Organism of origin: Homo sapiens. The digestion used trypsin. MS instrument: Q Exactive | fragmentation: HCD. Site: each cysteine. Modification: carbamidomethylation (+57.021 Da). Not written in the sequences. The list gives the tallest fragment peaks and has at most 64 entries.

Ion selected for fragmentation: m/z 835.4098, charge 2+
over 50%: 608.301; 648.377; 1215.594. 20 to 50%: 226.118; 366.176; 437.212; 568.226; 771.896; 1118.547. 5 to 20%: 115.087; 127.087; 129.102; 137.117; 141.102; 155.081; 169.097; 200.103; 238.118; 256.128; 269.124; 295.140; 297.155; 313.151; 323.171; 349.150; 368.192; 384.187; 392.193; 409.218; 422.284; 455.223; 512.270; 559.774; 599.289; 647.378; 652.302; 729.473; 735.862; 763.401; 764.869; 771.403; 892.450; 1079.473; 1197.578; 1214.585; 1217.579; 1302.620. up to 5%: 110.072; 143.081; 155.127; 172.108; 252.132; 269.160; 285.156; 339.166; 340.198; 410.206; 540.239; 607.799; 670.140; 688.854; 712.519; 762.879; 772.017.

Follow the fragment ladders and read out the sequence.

Taking the precursor at m/z 835.4098 with its charge of 2+, we get a neutral mass of 1668.805 Da.

y series, C-terminal end first, starting from the mass of water plus a proton (19.018):
y1 155.127: +136.109 = K(+8.01)
y? 422.284: +267.157 = unidentified residues
y? 648.377: +226.093 = possibly E + P
y? 763.401: +115.024 = D
y? 892.450: +129.049 = E
y? 1118.547: +226.097 = possibly E + P
y? 1215.594: +97.047 = P
y? 1302.620: +87.026 = S
The gap from the last y ion to the whole peptide (MH+) is 367.19, which corresponds to unidentified residues

b series, N-terminal residue first, counted from a proton (1.007):
b2 143.081: +142.074 = maybe A + A
b3 200.103: +57.022 = G
b4 297.155: +97.052 = P
b5 368.192: +71.037 = A
b6 455.223: +87.031 = S

What the steps support is {142.074}GPASP{226.097}ED{226.093}{267.157}K(+8.01); they leave the rest open.

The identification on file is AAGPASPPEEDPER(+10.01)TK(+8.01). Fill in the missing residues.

142.074: AA, 142.074 by calculation
226.097: PE, 226.095 by calculation
226.093: PE, 226.095 by calculation
267.157: R(+10.01)T, 267.157 by calculation
Its calculated mass is 1668.807 Da, and the precursor gives 1668.805.

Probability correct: 99%
Marked peaks:
648.377 → y5+
1215.594 → y10+
608.301 → y10++
1118.547 → y9+
226.118 → internal AGP
437.212 → b6-H2O+
568.226 → internal PPEED
1302.620 → y11+
559.774 → y9++
297.155 → b4+
256.128 → internal PAS
313.151 → internal GPAS
155.081 → internal GP
137.117 → y1-H2O+
115.087 → a2+
169.097 → internal PA
368.192 → b5+
141.102 → internal PA-CO
127.087 → internal GP-CO
238.118 → internal PAS-H2O
763.401 → y6+
422.284 → y3+
455.223 → b6+
735.862 → y13++
200.103 → b3+
1197.578 → y10-H2O+
892.450 → y7+
599.289 → y10-H2O++
172.108 → a3+
269.160 → a4+
155.127 → y1+
143.081 → b2+
340.198 → a5+